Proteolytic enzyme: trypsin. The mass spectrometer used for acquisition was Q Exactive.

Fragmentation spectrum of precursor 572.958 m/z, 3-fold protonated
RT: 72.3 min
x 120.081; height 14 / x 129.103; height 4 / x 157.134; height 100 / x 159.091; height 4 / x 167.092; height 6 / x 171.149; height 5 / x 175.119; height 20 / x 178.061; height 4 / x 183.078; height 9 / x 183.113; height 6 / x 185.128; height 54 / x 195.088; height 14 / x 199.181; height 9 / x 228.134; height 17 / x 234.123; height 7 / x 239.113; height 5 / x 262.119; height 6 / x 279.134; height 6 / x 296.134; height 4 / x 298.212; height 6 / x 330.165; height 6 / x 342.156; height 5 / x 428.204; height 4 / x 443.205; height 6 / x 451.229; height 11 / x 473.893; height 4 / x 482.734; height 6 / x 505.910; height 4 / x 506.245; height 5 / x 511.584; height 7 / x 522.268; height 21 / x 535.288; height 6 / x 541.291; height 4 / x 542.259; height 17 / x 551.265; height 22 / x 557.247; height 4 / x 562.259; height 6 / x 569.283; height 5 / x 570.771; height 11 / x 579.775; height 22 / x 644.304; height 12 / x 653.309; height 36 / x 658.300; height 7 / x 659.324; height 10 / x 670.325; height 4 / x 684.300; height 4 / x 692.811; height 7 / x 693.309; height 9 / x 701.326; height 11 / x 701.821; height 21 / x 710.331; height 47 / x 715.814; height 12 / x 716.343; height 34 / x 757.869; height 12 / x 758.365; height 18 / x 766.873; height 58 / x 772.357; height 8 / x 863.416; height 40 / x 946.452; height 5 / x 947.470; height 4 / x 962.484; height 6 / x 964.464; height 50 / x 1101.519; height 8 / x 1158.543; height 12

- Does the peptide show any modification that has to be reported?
  No, none to report.

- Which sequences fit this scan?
  ALLNFGHTFGHAFER
Match probability: 0.99
Next best: none in contention

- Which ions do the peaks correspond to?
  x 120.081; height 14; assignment Imm-F / x 129.103; height 4; assignment unknown / x 157.134; height 100; assignment a2 / x 159.091; height 4; assignment unknown / x 167.092; height 6; assignment internal-GH-CO / x 171.149; height 5; assignment unknown / x 175.119; height 20; assignment y1 / x 178.061; height 4; assignment unknown / x 183.078; height 9; assignment unknown / x 183.113; height 6; assignment unknown / x 185.128; height 54; assignment b2 / x 195.088; height 14; assignment internal-GH / x 199.181; height 9; assignment unknown / x 228.134; height 17; assignment internal-LN / x 234.123; height 7; assignment internal-NF-CO / x 239.113; height 5; assignment internal-HT / x 262.119; height 6; assignment internal-NF / x 279.134; height 6; assignment unknown / x 296.134; height 4; assignment internal-GHT / x 298.212; height 6; assignment b3 / x 330.165; height 6; assignment y5²⁺ / x 342.156; height 5; assignment internal-FGH / x 428.204; height 4; assignment unknown / x 443.205; height 6; assignment internal-FGHT / x 451.229; height 11; assignment y3 / x 473.893; height 4; assignment y12³⁺ / x 482.734; height 6; assignment y8²⁺ / x 505.910; height 4; assignment unknown / x 506.245; height 5; assignment unknown / x 511.584; height 7; assignment y13³⁺ / x 522.268; height 21; assignment y4 / x 535.288; height 6; assignment unknown / x 541.291; height 4; assignment unknown / x 542.259; height 17; assignment y9-H2O²⁺ / x 551.265; height 22; assignment y9²⁺ / x 557.247; height 4; assignment unknown / x 562.259; height 6; assignment unknown / x 569.283; height 5; assignment unknown / x 570.771; height 11; assignment y10-H2O²⁺ / x 579.775; height 22; assignment y10²⁺ / x 644.304; height 12; assignment y11-H2O²⁺ / x 653.309; height 36; assignment y11²⁺ / x 658.300; height 7; assignment unknown / x 659.324; height 10; assignment y5 / x 670.325; height 4; assignment unknown / x 684.300; height 4; assignment unknown / x 692.811; height 7; assignment unknown / x 693.309; height 9; assignment unknown / x 701.326; height 11; assignment y12-H2O²⁺ / x 701.821; height 21; assignment y12-NH3²⁺ / x 710.331; height 47; assignment y12²⁺ / x 715.814; height 12; assignment unknown / x 716.343; height 34; assignment y6 / x 757.869; height 12; assignment y13-H2O²⁺ / x 758.365; height 18; assignment y13-NH3²⁺ / x 766.873; height 58; assignment y13²⁺ / x 772.357; height 8; assignment unknown / x 863.416; height 40; assignment y7 / x 946.452; height 5; assignment y8-H2O / x 947.470; height 4; assignment unknown / x 962.484; height 6; assignment unknown / x 964.464; height 50; assignment y8 / x 1101.519; height 8; assignment y9 / x 1158.543; height 12; assignment y10